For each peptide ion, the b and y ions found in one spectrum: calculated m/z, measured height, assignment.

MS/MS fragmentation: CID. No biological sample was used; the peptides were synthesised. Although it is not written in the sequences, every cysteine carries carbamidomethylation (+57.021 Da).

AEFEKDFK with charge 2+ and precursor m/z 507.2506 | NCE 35
> m/z: 147.113; Int: 10 <y_1>
> m/z: 201.087; Int: 60 <b_2>
> m/z: 294.181; Int: 829 <y_2>
> m/z: 348.155; Int: 20 <b_3>
> m/z: 407.211; Int: 210 <y_6++>
> m/z: 409.208; Int: 30 <y_3>
> m/z: 434.198; Int: 20 <b_7++>
> m/z: 471.732; Int: 40 <y_7++>
> m/z: 477.198; Int: 50 <b_4>
> m/z: 537.303; Int: 50 <y_4>
> m/z: 605.293; Int: 50 <b_5>
> m/z: 666.346; Int: 50 <y_5>
> m/z: 720.320; Int: 999 <b_6>
> m/z: 813.414; Int: 150 <y_6>
> m/z: 867.388; Int: 30 <b_7>

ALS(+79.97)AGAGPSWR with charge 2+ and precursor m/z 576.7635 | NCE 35
> m/z: 175.119; Int: 30 <y_1>
> m/z: 185.128; Int: 80 <b_2>
> m/z: 337.174; Int: 10 <y_6++>
> m/z: 352.127; Int: 110 <b_3>
> m/z: 361.198; Int: 90 <y_2>
> m/z: 365.685; Int: 10 <y_7++>
> m/z: 401.204; Int: 10 <y_8++>
> m/z: 423.164; Int: 20 <b_4>
> m/z: 448.230; Int: 40 <y_3>
> m/z: 480.185; Int: 80 <b_5>
> m/z: 484.703; Int: 110 <y_9++>
> m/z: 541.245; Int: 70 <y_10++>
> m/z: 545.283; Int: 629 <y_4>
> m/z: 551.223; Int: 80 <b_6>
> m/z: 602.305; Int: 999 <y_5>
> m/z: 608.244; Int: 40 <b_7>
> m/z: 673.342; Int: 280 <y_6>
> m/z: 705.297; Int: 10 <b_8>
> m/z: 730.363; Int: 689 <y_7>
> m/z: 792.329; Int: 10 <b_9>
> m/z: 801.400; Int: 230 <y_8>
> m/z: 968.399; Int: 230 <y_9>
> m/z: 978.408; Int: 20 <b_10>

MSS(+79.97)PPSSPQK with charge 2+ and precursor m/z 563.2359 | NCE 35
> m/z: 219.080; Int: 160 <b_2>
> m/z: 275.171; Int: 10 <y_2>
> m/z: 322.174; Int: 40 <y_6++>
> m/z: 370.701; Int: 200 <y_7++>
> m/z: 372.224; Int: 170 <y_3>
> m/z: 386.078; Int: 440 <b_3>
> m/z: 454.200; Int: 20 <y_8++>
> m/z: 459.256; Int: 100 <y_4>
> m/z: 483.131; Int: 40 <b_4>
> m/z: 497.716; Int: 100 <y_9++>
> m/z: 546.288; Int: 180 <y_5>
> m/z: 580.184; Int: 10 <b_5>
> m/z: 643.341; Int: 240 <y_6>
> m/z: 667.216; Int: 30 <b_6>
> m/z: 740.394; Int: 999 <y_7>
> m/z: 851.300; Int: 10 <b_8>
> m/z: 907.392; Int: 240 <y_8>
> m/z: 979.359; Int: 50 <b_9>
> m/z: 994.424; Int: 160 <y_9>

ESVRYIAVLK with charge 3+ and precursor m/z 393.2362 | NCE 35
> m/z: 147.113; Int: 10 <y_1>
> m/z: 215.655; Int: 60 <y_4++>
> m/z: 260.197; Int: 50 <y_2>
> m/z: 272.197; Int: 30 <y_5++>
> m/z: 359.265; Int: 140 <y_3>
> m/z: 374.703; Int: 20 <b_6++>
> m/z: 430.302; Int: 999 <y_4>
> m/z: 431.779; Int: 340 <y_7++>
> m/z: 481.313; Int: 20 <y_8++>
> m/z: 543.386; Int: 30 <y_5>
> m/z: 706.450; Int: 20 <y_6>

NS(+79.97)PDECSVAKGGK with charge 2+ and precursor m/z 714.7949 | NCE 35
> m/z: 261.156; Int: 80 <y_3>
> m/z: 282.049; Int: 40 <b_2>
> m/z: 379.101; Int: 10 <b_3>
> m/z: 389.251; Int: 50 <y_4>
> m/z: 460.288; Int: 120 <y_5>
> m/z: 468.234; Int: 30 <y_9++>
> m/z: 494.128; Int: 80 <b_4>
> m/z: 525.748; Int: 50 <y_10++>
> m/z: 559.356; Int: 20 <y_6>
> m/z: 574.274; Int: 999 <y_11++>
> m/z: 584.721; Int: 10 <b_10++>
> m/z: 613.231; Int: 10 <b_11++>
> m/z: 623.171; Int: 130 <b_5>
> m/z: 641.742; Int: 40 <b_12++>
> m/z: 646.388; Int: 60 <y_7>
> m/z: 657.773; Int: 360 <y_12++>
> m/z: 783.202; Int: 10 <b_6>
> m/z: 806.419; Int: 110 <y_8>
> m/z: 935.461; Int: 160 <y_9>
> m/z: 969.302; Int: 10 <b_8>
> m/z: 1040.339; Int: 10 <b_9>
> m/z: 1050.488; Int: 20 <y_10>
> m/z: 1147.541; Int: 70 <y_11>
> m/z: 1168.434; Int: 30 <b_10>
> m/z: 1282.477; Int: 10 <b_12>

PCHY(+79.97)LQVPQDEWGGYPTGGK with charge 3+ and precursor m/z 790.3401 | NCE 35
> m/z: 362.203; Int: 10 <y_4>
> m/z: 440.165; Int: 60 <b_6++>
> m/z: 459.256; Int: 90 <y_5>
> m/z: 489.699; Int: 50 <b_7++>
> m/z: 538.225; Int: 10 <b_8++>
> m/z: 602.254; Int: 30 <b_9++>
> m/z: 622.320; Int: 30 <y_6>
> m/z: 638.179; Int: 20 <b_4>
> m/z: 659.768; Int: 70 <b_10++>
> m/z: 679.341; Int: 60 <y_7>
> m/z: 696.315; Int: 999 <y_13++>
> m/z: 724.289; Int: 130 <b_11++>
> m/z: 736.362; Int: 160 <y_8>
> m/z: 745.849; Int: 80 <y_14++>
> m/z: 751.263; Int: 40 <b_5>
> m/z: 809.878; Int: 10 <y_15++>
> m/z: 817.329; Int: 100 <b_12++>
> m/z: 845.840; Int: 70 <b_13++>
> m/z: 874.350; Int: 30 <b_14++>
> m/z: 879.322; Int: 60 <b_6>
> m/z: 922.442; Int: 100 <y_9>
> m/z: 955.882; Int: 170 <b_15++>
> m/z: 978.390; Int: 500 <b_7>
> m/z: 1051.484; Int: 40 <y_10>
> m/z: 1054.932; Int: 10 <b_17++>
> m/z: 1075.443; Int: 10 <b_8>
> m/z: 1083.443; Int: 10 <b_18++>
> m/z: 1166.511; Int: 50 <y_11>
> m/z: 1391.623; Int: 70 <y_13>